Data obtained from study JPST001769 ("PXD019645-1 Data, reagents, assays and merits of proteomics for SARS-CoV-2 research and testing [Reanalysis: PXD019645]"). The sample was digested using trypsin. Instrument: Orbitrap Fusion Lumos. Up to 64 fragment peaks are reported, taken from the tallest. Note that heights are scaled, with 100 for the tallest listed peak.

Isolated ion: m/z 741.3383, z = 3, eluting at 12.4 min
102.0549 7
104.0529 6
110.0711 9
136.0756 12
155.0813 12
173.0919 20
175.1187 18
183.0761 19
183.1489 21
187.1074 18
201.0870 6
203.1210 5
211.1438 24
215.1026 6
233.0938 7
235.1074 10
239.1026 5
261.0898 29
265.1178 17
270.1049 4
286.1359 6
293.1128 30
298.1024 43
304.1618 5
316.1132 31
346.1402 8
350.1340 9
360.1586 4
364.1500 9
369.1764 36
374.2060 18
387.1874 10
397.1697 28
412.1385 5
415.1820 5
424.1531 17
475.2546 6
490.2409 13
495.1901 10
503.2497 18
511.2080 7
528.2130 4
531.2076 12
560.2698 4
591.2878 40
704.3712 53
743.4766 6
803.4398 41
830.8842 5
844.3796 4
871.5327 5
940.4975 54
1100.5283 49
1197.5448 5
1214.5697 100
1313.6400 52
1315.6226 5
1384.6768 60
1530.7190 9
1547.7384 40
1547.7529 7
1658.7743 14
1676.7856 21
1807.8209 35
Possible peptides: {"EADVMEYAVNC[+57.0215]HVITWER": 0.99}
Modified residues: carbamidomethylation on C11 | Formula: C96H144N26O31S2 | Share of listed intensity explained: 82% | Observed mass: 2220.993 Da | Order taken from the database: E1-A2
Assigned peaks: 175.1187 = y1 | 304.1618 = y2 | 490.2409 = y3 | 591.2878 = y4 | 704.3712 = y5 | 803.4398 = y6 | 940.4975 = y7 | 1100.5283 = y8 | 1214.5697 = y9 | 1313.6400 = y10 | 1384.6768 = y11 | 1547.7384 = y12 | 1676.7856 = y13 | 1807.8209 = y14 | 201.0870 = b2 | 316.1132 = b3 | 415.1820 = b4 | 1197.5448 = y9-NH3 | 1530.7190 = y12-NH3 | 1658.7743 = y13-H2O | 183.0761 = b2-H2O | 298.1024 = b3-H2O | 397.1697 = b4-H2O | 528.2130 = b5-H2O | 102.0549 = a1 | 173.0919 = a2 | 387.1874 = a4 | 187.1074 = internal DV-CO | 215.1026 = internal DV | 233.0938 = internal ME-CO | 235.1074 = internal YA | 261.0898 = internal ME | 265.1178 = internal EY-CO | 293.1128 = internal EY | 346.1402 = internal DVM | 360.1586 = internal VME | 364.1500 = internal EYA | 412.1385 = internal NC[+57.0215]H | 424.1531 = internal MEY | 495.1901 = internal MEYA | 511.2080 = internal VNC[+57.0215]H | 104.0529 = imm. M | 110.0711 = imm. H | 136.0756 = imm. Y